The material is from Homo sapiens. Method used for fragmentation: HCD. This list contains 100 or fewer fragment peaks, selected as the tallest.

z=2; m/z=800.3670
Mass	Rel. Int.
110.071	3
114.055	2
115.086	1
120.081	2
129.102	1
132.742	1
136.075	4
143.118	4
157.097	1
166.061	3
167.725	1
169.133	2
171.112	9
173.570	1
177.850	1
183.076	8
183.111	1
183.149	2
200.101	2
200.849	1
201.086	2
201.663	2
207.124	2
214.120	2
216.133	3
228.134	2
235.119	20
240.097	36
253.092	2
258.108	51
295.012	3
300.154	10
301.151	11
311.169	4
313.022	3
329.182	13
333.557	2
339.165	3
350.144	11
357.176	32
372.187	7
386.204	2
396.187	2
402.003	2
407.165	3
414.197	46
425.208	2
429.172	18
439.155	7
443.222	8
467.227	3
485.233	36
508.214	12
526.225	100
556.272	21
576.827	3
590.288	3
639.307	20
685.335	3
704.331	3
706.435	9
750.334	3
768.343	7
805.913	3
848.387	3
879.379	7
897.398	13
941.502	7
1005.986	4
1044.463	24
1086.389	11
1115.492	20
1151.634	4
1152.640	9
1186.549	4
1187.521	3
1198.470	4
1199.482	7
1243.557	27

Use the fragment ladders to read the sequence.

Precursor (2+) at m/z 800.3670: neutral mass 1598.719 Da.

In the y series, reading runs from the C-terminus and begins at water plus a proton (19.018):
y 429.172: +410.154 = residues left unassigned
y 526.225: +97.053 = P
y 639.307: +113.082 = L/I
y 768.343: +129.036 = E
y 897.398: +129.055 = E
y 1044.463: +147.065 = F
y 1115.492: +71.029 = A
y 1243.557: +128.065 = a gap that could be Q, or A + G
From the last y ion to the whole peptide (MH+): 356.17 = residues left unassigned

b ladder, read from the N-terminal end, beginning with a proton (1.007):
b1 114.055: +113.048 = A with the terminal +42.01
b2 201.086: +87.031 = S
b3 258.108: +57.022 = G
b4 357.176: +99.068 = V
b5 414.197: +57.021 = G
b6 485.233: +71.036 = A
b7 556.272: +71.039 = A

Sequence with mass gaps: (ac)-ASGVGAAFEELP<gap 410.154>. L = Leu or Ile.

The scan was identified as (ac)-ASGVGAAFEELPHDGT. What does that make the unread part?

Gap 410.154 -> HDGT (410.155)
Calculated mass 1598.721 Da; observed 1598.719 Da.

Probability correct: 99%
Ions assigned:
ion	m/z
imm(H)	110.07
b1	114.06
imm(F)	120.08
internal GV-CO	129.10
internal GV	157.10
b2-H2O	183.08
internal GAA	200.10
b2	201.09
internal PH-CO	207.12
internal GVG	214.12
internal VGA	228.13
internal PH	235.12
b3-H2O	240.10
internal HD	253.09
b3	258.11
internal SGVG	301.15
a4	329.18
b4-H2O	339.17
internal PHD	350.14
b4	357.18
a5	386.20
b5-H2O	396.19
internal PHDG	407.17
b5	414.20
y4	429.17
b6-H2O	467.23
b6	485.23
y5-H2O	508.21
y5	526.23
b7	556.27
y6	639.31
b8-H2O	685.34
y7-H2O	750.33
y7	768.34
y8-H2O	879.38
y8	897.40
y9	1044.46
y10	1115.49
y11	1186.55
y12	1243.56